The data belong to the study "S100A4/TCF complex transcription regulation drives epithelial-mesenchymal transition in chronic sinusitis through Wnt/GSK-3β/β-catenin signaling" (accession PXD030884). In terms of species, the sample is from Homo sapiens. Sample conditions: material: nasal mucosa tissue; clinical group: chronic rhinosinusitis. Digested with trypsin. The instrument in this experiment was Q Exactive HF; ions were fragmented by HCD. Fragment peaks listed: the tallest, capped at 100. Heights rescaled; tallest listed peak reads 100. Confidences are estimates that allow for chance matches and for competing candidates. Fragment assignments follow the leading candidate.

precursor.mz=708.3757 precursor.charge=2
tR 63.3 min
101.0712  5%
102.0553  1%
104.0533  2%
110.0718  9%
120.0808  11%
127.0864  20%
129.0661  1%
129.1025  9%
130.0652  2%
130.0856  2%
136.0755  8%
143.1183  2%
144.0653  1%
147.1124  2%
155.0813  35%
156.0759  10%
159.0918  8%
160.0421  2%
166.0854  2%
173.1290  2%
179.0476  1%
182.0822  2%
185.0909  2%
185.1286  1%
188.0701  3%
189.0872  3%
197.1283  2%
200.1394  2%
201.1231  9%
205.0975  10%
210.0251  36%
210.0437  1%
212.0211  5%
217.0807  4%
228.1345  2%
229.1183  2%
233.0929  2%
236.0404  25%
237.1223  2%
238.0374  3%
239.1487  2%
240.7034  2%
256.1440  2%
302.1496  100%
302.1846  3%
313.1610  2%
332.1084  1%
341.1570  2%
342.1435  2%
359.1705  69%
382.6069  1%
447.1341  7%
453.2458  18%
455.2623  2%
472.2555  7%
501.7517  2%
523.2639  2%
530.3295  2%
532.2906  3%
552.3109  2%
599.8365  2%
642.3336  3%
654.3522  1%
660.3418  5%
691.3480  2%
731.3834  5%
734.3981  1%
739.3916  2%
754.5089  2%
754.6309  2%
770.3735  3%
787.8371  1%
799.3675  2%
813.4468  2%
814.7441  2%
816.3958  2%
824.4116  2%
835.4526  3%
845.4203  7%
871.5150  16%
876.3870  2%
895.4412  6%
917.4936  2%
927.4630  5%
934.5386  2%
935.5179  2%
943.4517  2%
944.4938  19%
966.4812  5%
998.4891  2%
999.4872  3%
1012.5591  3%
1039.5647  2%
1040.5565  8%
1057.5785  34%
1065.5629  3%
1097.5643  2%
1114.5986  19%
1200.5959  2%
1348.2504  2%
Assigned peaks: 205.0975 (y1 +W), 302.1496 (y2 +P), 359.1705 (y3 +G), 472.2555 (y4 +I), 532.2906 (b5), 660.3418 (b6 +Q), 731.3834 (b7 +A), 845.4203 (b8 +N), 944.4938 (b9 +V), 1057.5785 (b10 +I), 1114.5986 (b11 +G), 239.1487 (b2-H2O), 642.3336 (b6-H2O), 927.4630 (b9-NH3), 1039.5647 (b10-H2O), 1040.5565 (b10-NH3), 1097.5643 (b11-NH3), 127.0864 (internal-GP-CO), 129.0661 (internal-GA), 155.0813 (internal-GP), 101.0712 (immonium Q), 120.0808 (immonium F), 159.0918 (immonium W)
Best hit: KQFGAQANVIGPW
Chance of being right: 0.99
Chemical formula: C66H98N18O17 | Monoisotopic mass: 1414.7357 Da | Explained intensity: 57% | Cleavages seen: 8 of 12 | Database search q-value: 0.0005 | Protein match: Alpha-actinin-1 (ACTN1, P12814) | Organism: Homo sapiens | Residues whose order the peaks leave open: K1-A5